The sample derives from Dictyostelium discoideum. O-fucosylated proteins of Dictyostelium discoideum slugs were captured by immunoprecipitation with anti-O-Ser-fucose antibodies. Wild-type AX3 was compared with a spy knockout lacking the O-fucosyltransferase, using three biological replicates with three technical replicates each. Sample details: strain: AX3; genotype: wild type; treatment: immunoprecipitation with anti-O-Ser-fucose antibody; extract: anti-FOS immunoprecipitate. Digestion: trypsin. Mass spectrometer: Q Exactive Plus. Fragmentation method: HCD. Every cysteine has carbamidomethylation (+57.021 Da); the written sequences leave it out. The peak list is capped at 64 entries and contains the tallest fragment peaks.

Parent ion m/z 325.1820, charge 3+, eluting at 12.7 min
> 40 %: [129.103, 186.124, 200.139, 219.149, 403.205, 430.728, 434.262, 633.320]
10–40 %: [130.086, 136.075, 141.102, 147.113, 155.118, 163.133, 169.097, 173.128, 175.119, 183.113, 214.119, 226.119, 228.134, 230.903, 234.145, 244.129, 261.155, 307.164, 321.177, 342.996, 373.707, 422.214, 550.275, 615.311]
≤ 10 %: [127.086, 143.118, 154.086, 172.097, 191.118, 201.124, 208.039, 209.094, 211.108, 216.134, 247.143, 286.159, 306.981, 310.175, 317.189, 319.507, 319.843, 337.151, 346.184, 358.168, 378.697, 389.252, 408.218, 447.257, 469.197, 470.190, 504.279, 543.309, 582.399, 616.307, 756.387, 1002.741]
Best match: INIEDKNK (confidence 0.99)
Mods: none
Chemical formula: C41H72N12O15
Intensity explained: 36%
Backbone bonds with an ion: 7 of 7
Species: Dictyostelium discoideum
Precursor neutral mass: 972.524 Da
Order not fixed by the main ion series: none
What each peak is: y1-H2O 129.10 | a2 200.14 | y7(2+) 430.73 | y5 633.32 | y1 147.11 | y6(2+) 373.71 | y7-NH3(2+) 422.21 | b2 228.13 | y1-NH3 130.09 | y2 261.16 | y5-H2O 615.31 | y2-NH3 244.13 | b2-NH3 211.11 | y4 504.28 | p-NH3(3+) isotope 319.84 | p-NH3(3+) 319.51 | y3 389.25